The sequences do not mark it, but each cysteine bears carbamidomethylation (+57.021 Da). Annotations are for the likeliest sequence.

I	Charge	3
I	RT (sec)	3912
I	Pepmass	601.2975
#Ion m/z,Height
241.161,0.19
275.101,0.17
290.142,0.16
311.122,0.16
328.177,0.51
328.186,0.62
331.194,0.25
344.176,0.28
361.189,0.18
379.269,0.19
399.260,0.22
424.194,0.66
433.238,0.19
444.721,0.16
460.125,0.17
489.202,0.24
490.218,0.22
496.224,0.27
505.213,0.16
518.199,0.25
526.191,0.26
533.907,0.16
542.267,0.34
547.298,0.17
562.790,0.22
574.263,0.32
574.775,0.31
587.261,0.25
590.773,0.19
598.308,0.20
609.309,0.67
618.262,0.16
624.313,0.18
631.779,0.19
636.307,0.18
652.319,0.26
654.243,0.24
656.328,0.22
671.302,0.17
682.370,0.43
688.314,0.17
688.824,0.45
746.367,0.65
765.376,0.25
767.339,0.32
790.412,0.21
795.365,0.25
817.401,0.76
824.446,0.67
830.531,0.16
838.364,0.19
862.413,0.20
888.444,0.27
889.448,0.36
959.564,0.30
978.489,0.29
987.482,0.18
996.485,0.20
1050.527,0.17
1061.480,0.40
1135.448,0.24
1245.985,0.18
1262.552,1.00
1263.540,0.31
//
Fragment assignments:
1262.552 y12
817.401 y7
824.446 y8-64
609.309 y5
746.367 y6
328.186 b3
682.370 y6-64
542.267 y11-64^2+
574.263 y11^2+
888.444 y8
496.224 y4
795.365 y15^2+
996.485 y10-64
631.779 y12^2+
361.189 y3-64
688.314 y13^2+
444.721 y8^2+
Hits:
#1 LVDVLDSGDAAHLAM(+15.99)MK: tentative
#2 LVDVLDSGDAAHLAMM(+15.99)K: tentative
Too few site-determining ions to place the modification firmly.

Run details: Cleaved with trypsin. Instrument = timsTOF Pro.